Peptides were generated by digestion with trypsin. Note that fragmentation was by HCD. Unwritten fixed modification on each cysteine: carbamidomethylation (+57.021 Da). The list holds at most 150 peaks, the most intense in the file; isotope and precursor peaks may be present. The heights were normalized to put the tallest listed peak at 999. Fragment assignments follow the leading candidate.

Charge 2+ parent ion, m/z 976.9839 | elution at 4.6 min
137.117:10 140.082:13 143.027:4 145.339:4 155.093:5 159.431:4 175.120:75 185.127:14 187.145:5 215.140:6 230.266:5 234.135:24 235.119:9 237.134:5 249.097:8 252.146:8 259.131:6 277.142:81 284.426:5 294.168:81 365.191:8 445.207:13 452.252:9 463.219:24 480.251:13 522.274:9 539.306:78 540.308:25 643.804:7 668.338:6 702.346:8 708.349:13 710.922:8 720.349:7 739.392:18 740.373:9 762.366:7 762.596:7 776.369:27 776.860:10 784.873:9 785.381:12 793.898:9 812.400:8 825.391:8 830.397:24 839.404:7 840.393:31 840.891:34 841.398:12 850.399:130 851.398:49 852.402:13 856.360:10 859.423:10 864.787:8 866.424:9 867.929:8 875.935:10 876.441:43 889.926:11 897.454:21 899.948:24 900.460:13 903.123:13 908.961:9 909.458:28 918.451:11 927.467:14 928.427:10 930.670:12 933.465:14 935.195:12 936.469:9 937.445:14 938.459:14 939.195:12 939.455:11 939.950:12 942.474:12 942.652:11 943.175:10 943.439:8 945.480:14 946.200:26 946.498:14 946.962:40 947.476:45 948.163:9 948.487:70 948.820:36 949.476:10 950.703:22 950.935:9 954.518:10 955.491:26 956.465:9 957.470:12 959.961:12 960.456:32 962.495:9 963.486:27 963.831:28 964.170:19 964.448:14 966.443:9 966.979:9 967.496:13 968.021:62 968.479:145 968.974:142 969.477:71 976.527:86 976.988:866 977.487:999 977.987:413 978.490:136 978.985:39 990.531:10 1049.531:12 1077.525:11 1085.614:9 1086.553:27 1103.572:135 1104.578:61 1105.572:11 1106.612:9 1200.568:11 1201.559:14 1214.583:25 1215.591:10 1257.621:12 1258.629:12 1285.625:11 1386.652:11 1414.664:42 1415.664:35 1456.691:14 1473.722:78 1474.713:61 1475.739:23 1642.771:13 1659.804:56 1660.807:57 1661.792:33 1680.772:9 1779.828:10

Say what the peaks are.
y_1 +R at 175.120, y_4 +HQV at 539.306, y_6 +AE at 739.392, y_7 +H at 876.441, y_9 +NI at 1103.572, y_13 at 1473.722, y_14 +W at 1659.804, y_14^2+ at 830.397, b_2 +HR at 294.168, b_3 +W at 480.251, b_7 at 850.399, b_8 +N at 964.448, b_9 +I at 1077.525, b_10 +H at 1214.583, b_11 +A at 1285.625, b_12 +E at 1414.664, b_13^2+ +H at 776.369, b_14^2+ +Q at 840.393, b_15^2+ +V at 889.926, y_4-NH3 at 522.274, y_7-NH3 at 859.423, y_9-NH3 at 1086.553, y_10-NH3 at 1201.559, y_11-H2O at 1257.621, y_13-NH3 at 1456.691, y_14-NH3 at 1642.771, y_15-NH3^2+ at 899.948, b_2-NH3 at 277.142, b_3-NH3 at 463.219, a_3 at 452.252, a_9 at 1049.531, precursor-NH3^2+ at 968.479, precursor^2+ at 976.988, y_4 iso1 at 540.308, b_14^2+ iso1 at 840.891, b_14^2+ iso2 at 841.398, b_7 iso1 at 851.398, b_7 iso2 at 852.402, precursor-NH3^2+ iso1 at 968.974, precursor-NH3^2+ iso2 at 969.477, precursor^2+ iso1 at 977.487, precursor^2+ iso2 at 977.987, precursor^2+ iso3 at 978.490, y_9 iso1 at 1104.578, y_9 iso2 at 1105.572, b_10 iso1 at 1215.591, y_11-H2O iso1 at 1258.629, b_12 iso1 at 1415.664, y_14 iso1 at 1660.807

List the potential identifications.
{"HRWPTGDNIHAEHQVR": "99%"}

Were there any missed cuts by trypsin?
1 altogether: after R2.

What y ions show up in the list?
y1, y4, y6, y7, y9, y13 and y14.

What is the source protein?
Pumilio homolog 1 (PUM1, Q14671), residues 108 to 123.